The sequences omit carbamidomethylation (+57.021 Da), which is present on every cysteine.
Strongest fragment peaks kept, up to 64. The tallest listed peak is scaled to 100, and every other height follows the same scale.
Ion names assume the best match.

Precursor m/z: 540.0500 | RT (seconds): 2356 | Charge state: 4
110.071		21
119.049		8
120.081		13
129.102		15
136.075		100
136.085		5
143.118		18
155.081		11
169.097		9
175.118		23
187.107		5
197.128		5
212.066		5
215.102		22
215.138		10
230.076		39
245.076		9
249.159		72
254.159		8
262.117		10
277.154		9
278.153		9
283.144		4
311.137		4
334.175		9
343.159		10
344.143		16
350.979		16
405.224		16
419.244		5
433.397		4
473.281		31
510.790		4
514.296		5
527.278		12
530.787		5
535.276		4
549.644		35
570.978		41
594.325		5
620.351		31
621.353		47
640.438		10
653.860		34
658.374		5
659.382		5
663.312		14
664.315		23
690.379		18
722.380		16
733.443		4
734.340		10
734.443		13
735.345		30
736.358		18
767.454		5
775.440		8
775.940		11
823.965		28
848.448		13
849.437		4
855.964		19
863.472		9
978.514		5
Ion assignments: imm. H 110.071, imm. Y 136.075, y(1)+ 175.118, a(2)+ 249.159, b(2)+ 277.154, b(3)+ 334.175, internal-PGLH 405.224, y(4)+ 473.281, y(10)++ 527.278, y(16)+++ 570.978, y(12)++ 653.860, internal-PGLHPR 658.374, y(13)++ 722.380, y(16)-CH4SO++ 823.965, y(16)++ 855.964
Top hit: YLGLPGLHPRPPPAAM[Oxidation]ALNR
P(correct): 90%
Not ruled out: none close
Modified residues: oxidation on M16 | Theoretical neutral mass: 2156.1677 Da | From protein: APC membrane recruitment protein 1 (AMER1, Q5JTC6) | Position in protein: 872-891 | Taxon: Homo sapiens | Measured neutral mass: 2156.171 Da | Order not shown by the fragments: Y1-L2, P5-L7, P9-R10, P11-M16, A17-N19

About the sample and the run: Taxon: Homo sapiens. Proteolytic enzyme: trypsin. Fragmentation = HCD.